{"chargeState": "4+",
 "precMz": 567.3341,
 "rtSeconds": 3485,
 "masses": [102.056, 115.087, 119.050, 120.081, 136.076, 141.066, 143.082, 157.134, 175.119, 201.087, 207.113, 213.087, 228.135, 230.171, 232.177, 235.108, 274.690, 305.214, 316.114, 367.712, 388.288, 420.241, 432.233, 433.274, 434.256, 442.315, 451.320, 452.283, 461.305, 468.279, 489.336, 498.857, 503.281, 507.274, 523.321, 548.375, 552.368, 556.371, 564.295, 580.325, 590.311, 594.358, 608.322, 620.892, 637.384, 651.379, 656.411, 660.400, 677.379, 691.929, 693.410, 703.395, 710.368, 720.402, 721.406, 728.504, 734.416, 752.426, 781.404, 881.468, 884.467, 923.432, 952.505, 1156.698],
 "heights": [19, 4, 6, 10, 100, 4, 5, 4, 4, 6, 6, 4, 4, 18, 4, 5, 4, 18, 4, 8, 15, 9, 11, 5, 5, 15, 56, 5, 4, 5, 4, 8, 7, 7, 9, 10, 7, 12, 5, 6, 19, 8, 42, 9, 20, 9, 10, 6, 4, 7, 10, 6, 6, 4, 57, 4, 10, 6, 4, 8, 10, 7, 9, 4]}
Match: (+304.21)-DSTLYAAEDLK(+304.21)K(+304.21) [secure]
Formula: C83[13C]21H171N17[15N]6O31
Monoisotopic mass: 2265.3038 Da
Bond coverage: 11 of 11
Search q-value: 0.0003
Neutral mass: 2265.307 Da
Annotation:
451.32,y1
442.32,y2++
498.86,y3++
556.37,y4++
620.89,y5++
656.41,y6++
691.93,y7++
420.24,b1
507.27,b2
608.32,b3
721.41,b4
884.47,b5
590.31,b3-H2O
703.40,b4-H2O
580.33,a3
693.41,a4
115.09,int(AA-CO)
143.08,int(AA)
201.09,int(AE)
207.11,int(YA-CO)
235.11,int(YA)
316.11,int(AED)
102.06,imm E
136.08,imm Y
305.21,cleaved tag

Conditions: Organism(s): Arabidopsis thaliana. Protein digestion was performed with trypsin. Fragmentation: HCD; instrument: Q Exactive HF.